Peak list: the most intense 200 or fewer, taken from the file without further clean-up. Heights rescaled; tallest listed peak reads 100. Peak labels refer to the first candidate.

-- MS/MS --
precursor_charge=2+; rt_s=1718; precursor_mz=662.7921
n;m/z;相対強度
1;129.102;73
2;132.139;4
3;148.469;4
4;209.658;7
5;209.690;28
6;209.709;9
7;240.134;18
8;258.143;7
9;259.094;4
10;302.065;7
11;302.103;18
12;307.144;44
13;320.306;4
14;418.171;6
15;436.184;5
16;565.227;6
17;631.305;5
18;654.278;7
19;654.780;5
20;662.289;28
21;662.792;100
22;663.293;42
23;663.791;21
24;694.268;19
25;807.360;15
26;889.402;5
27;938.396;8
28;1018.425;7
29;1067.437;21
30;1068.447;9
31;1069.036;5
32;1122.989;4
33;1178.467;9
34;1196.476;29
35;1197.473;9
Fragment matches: y1-H2O 129.102 | b2-H2O 240.134 | b2 258.143 | int(EE) 259.094 | y2 307.144 | y3-H2O 418.171 | y3 436.184 | y4 565.227 | b5 631.305 | precursor-NH3++ 654.278 | precursor-NH3++ iso1 654.780 | precursor++ 662.792 | precursor++ iso1 663.293 | precursor++ iso2 663.791 | y5 694.268 | y6 807.360 | b7 889.402 | y7 938.396 | b8 1018.425 | y8 1067.437 | y8 iso1 1068.447 | b9 1178.467 | y9 1196.476 | y9 iso1 1197.473
Rank 1: KEEMIEEEC[+57.0215]K - secure, 99%
Mass error: +0.7 ppm
Explained intensity: 80%
Cleavages seen: 9 of 9
Observed mass: 1323.570 Da
Residues whose order the peaks leave open: none

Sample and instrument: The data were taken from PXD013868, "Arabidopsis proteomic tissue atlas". Organism of origin: Arabidopsis thaliana. The enzyme used for digestion was trypsin. Run on Q Exactive HF, fragmented with HCD.